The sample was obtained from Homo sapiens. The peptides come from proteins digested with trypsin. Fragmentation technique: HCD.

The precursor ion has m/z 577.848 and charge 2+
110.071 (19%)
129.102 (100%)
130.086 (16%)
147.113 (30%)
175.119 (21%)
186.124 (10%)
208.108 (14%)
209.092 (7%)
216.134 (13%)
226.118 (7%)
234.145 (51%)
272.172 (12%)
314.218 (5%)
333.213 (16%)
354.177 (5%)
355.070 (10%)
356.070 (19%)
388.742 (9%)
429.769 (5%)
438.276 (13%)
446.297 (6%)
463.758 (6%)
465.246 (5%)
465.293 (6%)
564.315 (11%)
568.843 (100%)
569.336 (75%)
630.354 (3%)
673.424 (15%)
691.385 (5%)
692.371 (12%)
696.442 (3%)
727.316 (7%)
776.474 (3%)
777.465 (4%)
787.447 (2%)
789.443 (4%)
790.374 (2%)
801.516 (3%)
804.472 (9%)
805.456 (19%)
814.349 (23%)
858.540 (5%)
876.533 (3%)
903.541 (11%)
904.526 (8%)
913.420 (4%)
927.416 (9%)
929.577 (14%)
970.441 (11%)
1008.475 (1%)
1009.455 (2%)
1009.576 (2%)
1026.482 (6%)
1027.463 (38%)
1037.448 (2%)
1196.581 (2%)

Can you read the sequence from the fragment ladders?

Precursor: m/z 577.848; charge: 2+; neutral mass: 1153.681 Da.

Beginning at water plus a proton (19.018), read the y ions from the C-terminus:
y1 147.113: +128.095 = K
y2 234.145: +87.032 = S
y3 333.213: +99.068 = V
y4 446.297: +113.084 = L/I
y6 673.424: +227.127 = a gap consistent with A + R, or L/I + N, or Q + V
y7 801.516: +128.092 = K
y8 858.540: +57.024 = G
y9 929.577: +71.037 = A
Delta mass, final y ion to intact peptide (MH+): 225.11 = a gap consistent with P + Q

We read the b series from the N-terminus, starting from a proton (1.007):
b2 226.118: +225.111 = a gap consistent with P + Q
b? 354.177: +128.059 = a gap consistent with Q, or A + G

From these steps alone: {225.111}AGK{227.127}LVSK. I and L are not distinguished.

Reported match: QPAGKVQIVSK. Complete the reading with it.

225.111: QP, 225.111 by calculation
227.127: VQ, 227.127 by calculation
The whole peptide comes to 1153.682 Da, against 1153.681 measured.

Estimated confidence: 0.99
Peak labels:
- y1-H2O, 129.102
- y1-NH3, 130.086
- y1, 147.113
- int(GK), 186.124
- b2-H2O, 208.108
- b2-NH3, 209.092
- y2-H2O, 216.134
- b2, 226.118
- y2, 234.145
- y3, 333.213
- b4, 354.177
- y4, 446.297
- b5-NH3, 465.246
- y9²⁺, 465.293
- b6-NH3, 564.315
- p-H2O²⁺, 568.843
- p-NH3²⁺, 569.336
- y6, 673.424
- b7-H2O, 691.385
- b7-NH3, 692.371
- y7, 801.516
- b8-H2O, 804.472
- b8-NH3, 805.456
- y8, 858.540
- b9-H2O, 903.541
- b9-NH3, 904.526
- y9, 929.577